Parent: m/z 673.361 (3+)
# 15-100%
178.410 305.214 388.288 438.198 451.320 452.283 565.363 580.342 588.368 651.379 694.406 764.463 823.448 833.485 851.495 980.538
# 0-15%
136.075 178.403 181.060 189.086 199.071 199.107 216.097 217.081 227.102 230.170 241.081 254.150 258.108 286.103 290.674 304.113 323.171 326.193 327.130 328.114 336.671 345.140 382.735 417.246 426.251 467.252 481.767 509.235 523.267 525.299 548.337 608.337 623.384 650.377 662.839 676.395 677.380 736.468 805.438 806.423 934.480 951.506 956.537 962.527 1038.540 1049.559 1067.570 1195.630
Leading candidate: (+304.21)-FQALSESQEENK(+304.21), very strong, 99%
Formula: C75[13C]14H142N18[15N]4O30; Calculated mass: 2017.0613 Da; Intensity explained: 68%; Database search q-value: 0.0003; Protein match: Integrin alpha-2 (ITGA2, P17301); Residues: 910-921; Organism: Homo sapiens; Observed mass: 2017.061 Da; Peptide ends: one end was not made by the enzyme; Residues the ladder does not order: none
Ions assigned:
189.086,SE-CO internal
199.071,SE-H2O internal
216.097,SQ internal
217.081,SE internal
258.108,QE internal
286.103,SES-H2O internal
304.113,SES internal
305.214,whole tag
327.130,ESQ-H2O internal
345.140,ESQ internal
451.320,y(1)
452.283,b(1)
467.252,y(5)-H2O++
548.337,y(2)-NH3
565.363,y(2)
580.342,b(2)
623.384,a(3)
651.379,b(3)
676.395,y(3)-H2O
677.380,y(3)-NH3
694.406,y(3)
736.468,a(4)
764.463,b(4)
805.438,y(4)-H2O
806.423,y(4)-NH3
823.448,y(4)
833.485,b(5)-H2O
851.495,b(5)
934.480,y(5)-NH3
951.506,y(5)
962.527,b(6)-H2O
980.538,b(6)
1038.540,y(6)
1049.559,b(7)-H2O
1067.570,b(7)
1195.630,b(8)

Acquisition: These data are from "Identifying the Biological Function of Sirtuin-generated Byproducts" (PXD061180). The sample was prepared from Homo sapiens. Experimental condition: strain: HCT116; material: cell lysate; extract: soluble fraction after 48-58 °C heat gradient; multiplexed treatments: water control, O-acetyl-ADP-ribose, ADP-ribose, nicotinamide, NAD, AMP (1 mM each). Enzyme: trypsin. MS/MS on Orbitrap Fusion Lumos, fragmentation by HCD.